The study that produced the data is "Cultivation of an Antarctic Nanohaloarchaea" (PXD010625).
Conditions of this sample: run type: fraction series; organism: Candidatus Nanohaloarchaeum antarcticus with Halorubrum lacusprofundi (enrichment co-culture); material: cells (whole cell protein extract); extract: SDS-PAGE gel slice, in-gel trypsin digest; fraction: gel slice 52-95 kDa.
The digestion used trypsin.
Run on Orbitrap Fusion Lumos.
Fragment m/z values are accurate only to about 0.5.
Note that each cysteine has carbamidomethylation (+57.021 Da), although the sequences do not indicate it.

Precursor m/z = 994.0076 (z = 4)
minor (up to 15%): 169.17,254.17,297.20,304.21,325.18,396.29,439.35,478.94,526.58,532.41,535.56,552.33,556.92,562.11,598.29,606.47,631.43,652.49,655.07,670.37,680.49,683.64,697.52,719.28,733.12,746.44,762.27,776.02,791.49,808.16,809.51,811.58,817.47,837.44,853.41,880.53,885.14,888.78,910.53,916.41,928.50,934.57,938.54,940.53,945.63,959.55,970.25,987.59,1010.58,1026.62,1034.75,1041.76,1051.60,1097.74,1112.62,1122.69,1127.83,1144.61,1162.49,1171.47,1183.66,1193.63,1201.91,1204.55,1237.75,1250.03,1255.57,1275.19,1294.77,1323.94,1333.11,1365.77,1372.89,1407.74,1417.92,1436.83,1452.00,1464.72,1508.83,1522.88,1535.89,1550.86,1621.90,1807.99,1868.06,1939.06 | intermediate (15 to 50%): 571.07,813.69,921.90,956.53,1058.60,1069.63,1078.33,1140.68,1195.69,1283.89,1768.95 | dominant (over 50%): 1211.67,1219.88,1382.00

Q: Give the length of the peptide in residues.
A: It contains 39 residues.

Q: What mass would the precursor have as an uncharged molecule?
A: Subtract 1.00728 from the m/z and multiply the result by 4: 3972.001 Da.

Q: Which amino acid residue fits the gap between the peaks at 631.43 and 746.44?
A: It works out to 115.01, which fits aspartate (D) (residue mass 115.03).

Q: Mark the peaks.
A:
- 304.21: y2+
- 532.41: y4+
- 631.43: y5+
- 746.44: y6+
- 817.47: y7+
- 916.41: y8+
- 987.59: y9+
- 1058.60: y10+
- 1195.69: y11+
- 1294.77: y12+
- 1365.77: y13+
- 1436.83: y14+
- 1550.86: y15+
- 776.02: y15++
- 1621.90: y16+
- 811.58: y16++
- 1768.95: y17+
- 885.14: y17++
- 1868.06: y18+
- 934.57: y18++
- 1939.06: y19+
- 970.25: y19++
- 1034.75: y20++
- 1078.33: y21++
- 1127.83: y22++
- 1171.47: y23++
- 1219.88: y24++
- 813.69: y24+++
- 1255.57: y25++
- 1283.89: y26++
- 1382.00: y28++
- 921.90: y28+++
- 439.35: b4+
- 552.33: b5+
- 680.49: b6+
- 809.51: b7+
- 956.53: b8+
- 478.94: b8++
- 1069.63: b9+
- 535.56: b9++
- 1140.68: b10+
- 571.07: b10++
- 1211.67: b11+
- 606.47: b11++
- 655.07: b12++
- 1407.74: b13+
- 1464.72: b14+
- 733.12: b14++
- 1535.89: b15+
- 1372.89: y28-H2O++
- 791.49: b7-H2O+
- 938.54: b8-H2O+
- 1051.60: b9-H2O+
- 1122.69: b10-H2O+
- 1193.63: b11-H2O+
- 928.50: a8+
- 1112.62: a10+
- 1183.66: a11+

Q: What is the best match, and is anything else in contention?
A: EATHIQEFLAAPVGAPSVSEAVFANAAVHAAVADVLDER
Reliability: 99%

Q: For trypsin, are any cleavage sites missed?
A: None.